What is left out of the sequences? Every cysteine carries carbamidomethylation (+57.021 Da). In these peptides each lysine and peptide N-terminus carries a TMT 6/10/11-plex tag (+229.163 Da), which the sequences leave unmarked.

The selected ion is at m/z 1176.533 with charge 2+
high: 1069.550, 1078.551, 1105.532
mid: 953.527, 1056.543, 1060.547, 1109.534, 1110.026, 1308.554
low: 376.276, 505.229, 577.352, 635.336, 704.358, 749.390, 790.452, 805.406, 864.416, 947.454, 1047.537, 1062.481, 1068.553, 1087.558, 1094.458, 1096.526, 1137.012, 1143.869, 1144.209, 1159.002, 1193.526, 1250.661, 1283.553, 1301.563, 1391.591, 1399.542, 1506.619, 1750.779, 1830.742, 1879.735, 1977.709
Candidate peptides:
1) QYNS(ph)TTS(ph)LDNYVNSK	low, 60%
2) QYNST(ph)TS(ph)LDNYVNSK	very low, 10%
3) QYNS(ph)TT(ph)SLDNYVNSK	very low, 10%
4) QYNSTT(ph)S(ph)LDNYVNSK	very low, 5%
The fragments leave the site open.
From protein: Amino acid transporter, putative (PF3D7_1231400, Q8I5A6)
Neutral mass: 2351.051 Da
Assignments for the leading candidate: 376.276: y1; 577.352: y3; 953.527: y6; 1068.553: y7; 635.336: b3; 1399.542: b9; 1250.661: y9-H3PO4; 704.358: b4-H3PO4; 805.406: b5-H3PO4; 1301.563: b9-H3PO4

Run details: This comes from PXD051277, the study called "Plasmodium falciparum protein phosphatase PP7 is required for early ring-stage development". Sample origin: Plasmodium falciparum 3D7. Sample conditions: strain: 3D7 DiCre PP7-HA:loxP; material: schizonts (saponin-lysed parasite pellet); medium: RPMI 1640 with Albumax II in human erythrocytes; extract: SMOAC phosphopeptide enrichment, basic reversed-phase fractionation; tmt channels: vehicle (DMSO) vs rapamycin-induced PP7 disruption, 5 each; fraction: fraction 4. Protease used: trypsin. Measured on Orbitrap Eclipse (CID).